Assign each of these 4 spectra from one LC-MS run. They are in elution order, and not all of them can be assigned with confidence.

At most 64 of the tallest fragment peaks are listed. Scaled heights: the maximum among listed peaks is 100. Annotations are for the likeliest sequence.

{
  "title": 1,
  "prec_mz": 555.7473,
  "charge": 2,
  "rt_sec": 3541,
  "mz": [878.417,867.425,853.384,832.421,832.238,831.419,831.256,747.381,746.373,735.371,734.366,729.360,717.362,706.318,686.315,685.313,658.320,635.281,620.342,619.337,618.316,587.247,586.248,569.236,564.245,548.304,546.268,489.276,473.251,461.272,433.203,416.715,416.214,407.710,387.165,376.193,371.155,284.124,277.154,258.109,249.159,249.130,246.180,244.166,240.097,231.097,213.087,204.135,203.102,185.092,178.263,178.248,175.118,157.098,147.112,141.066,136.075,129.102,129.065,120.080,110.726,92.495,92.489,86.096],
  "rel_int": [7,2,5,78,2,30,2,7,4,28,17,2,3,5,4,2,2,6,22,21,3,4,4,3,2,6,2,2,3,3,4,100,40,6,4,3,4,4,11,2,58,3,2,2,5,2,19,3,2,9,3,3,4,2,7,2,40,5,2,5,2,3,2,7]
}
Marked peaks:
| m/z | ion |
|---|---|
| 147.112 | y1 |
| 635.281 | y6 |
| 120.080 | immonium F |
| 240.097 | b2-H2O |
| 706.318 | y7 |
| 853.384 | y8 |
| 129.102 | y1-H2O |
| 387.165 | b3-H2O |
| 433.203 | y4 |
| 204.135 | y2 |
| 258.109 | b2 |
| 564.245 | y5 |
Suggested sequence: EQFAAMNN(+0.98)GK
Est. probability: 65%
Close rivals: EQFAAMN(+0.98)NGK (prob. 20%)
Same sequence; the site is what is uncertain.

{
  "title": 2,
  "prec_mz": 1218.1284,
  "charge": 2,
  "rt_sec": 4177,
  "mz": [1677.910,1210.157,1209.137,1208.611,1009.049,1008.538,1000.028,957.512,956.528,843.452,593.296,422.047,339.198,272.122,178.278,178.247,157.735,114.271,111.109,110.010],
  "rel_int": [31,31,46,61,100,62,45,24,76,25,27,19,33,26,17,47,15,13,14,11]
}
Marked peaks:
| m/z | ion |
|---|---|
| 956.528 | y8 |
| 1008.538 | y17++ |
| 1208.611 | y10 |
| 1209.137 | p-NH3++ |
| 1000.028 | y17-NH3++ |
| 1677.910 | y14 |
| 593.296 | y5 |
| 272.122 | b3-H2O |
| 843.452 | y7 |
Suggested sequence: STTEPIQLNNKHDLHLRPGTY isolated at M+1
Est. probability: 90%
Close rivals: none
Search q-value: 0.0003

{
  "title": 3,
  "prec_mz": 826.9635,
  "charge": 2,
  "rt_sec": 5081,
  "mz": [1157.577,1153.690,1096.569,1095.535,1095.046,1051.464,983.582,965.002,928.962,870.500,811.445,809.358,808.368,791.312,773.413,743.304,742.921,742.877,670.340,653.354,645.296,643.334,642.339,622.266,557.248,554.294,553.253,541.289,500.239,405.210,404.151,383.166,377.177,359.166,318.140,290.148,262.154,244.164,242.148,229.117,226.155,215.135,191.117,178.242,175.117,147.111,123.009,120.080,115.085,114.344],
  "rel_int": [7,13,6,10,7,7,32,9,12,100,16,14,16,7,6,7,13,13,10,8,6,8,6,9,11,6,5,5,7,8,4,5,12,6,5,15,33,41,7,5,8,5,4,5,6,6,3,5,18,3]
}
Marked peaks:
| m/z | ion |
|---|---|
| 870.500 | y10 |
| 983.582 | y11 |
| 115.085 | a2 |
| 1153.690 | y13 |
| 557.248 | b6 |
| 670.340 | b7 |
| 500.239 | b5 |
| 242.148 | b3 |
| 642.339 | a7 |
Suggested sequence: AAVEEGILPGGGTALVKA
Est. probability: 85%
Close rivals: other (prob. 15%)
Error: -1.2 ppm
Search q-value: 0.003

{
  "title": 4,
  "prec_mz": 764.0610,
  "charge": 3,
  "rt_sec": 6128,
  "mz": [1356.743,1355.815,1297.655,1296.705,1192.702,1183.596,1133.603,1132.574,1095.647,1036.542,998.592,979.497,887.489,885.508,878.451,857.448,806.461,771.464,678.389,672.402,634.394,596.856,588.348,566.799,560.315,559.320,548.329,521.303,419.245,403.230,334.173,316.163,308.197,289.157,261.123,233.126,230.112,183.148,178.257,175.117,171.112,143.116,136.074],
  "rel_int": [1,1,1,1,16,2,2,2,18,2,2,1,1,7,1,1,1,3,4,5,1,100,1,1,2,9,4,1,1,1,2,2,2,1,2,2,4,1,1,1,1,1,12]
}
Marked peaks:
| m/z | ion |
|---|---|
| 136.074 | immonium Y |
| 1132.574 | y9 |
| 806.461 | y6 |
| 857.448 | b7 |
| 566.799 | y9++ |
| 419.245 | b3 |
Suggested sequence: YVRPPPM(+15.99)LTSPNDFLNWVK
Est. probability: 60%
Close rivals: other (prob. 40%)

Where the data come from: Sample conditions: organism: Saccharomyces cerevisiae. Digestion protease: trypsin. The spectra were recorded with HCD fragmentation.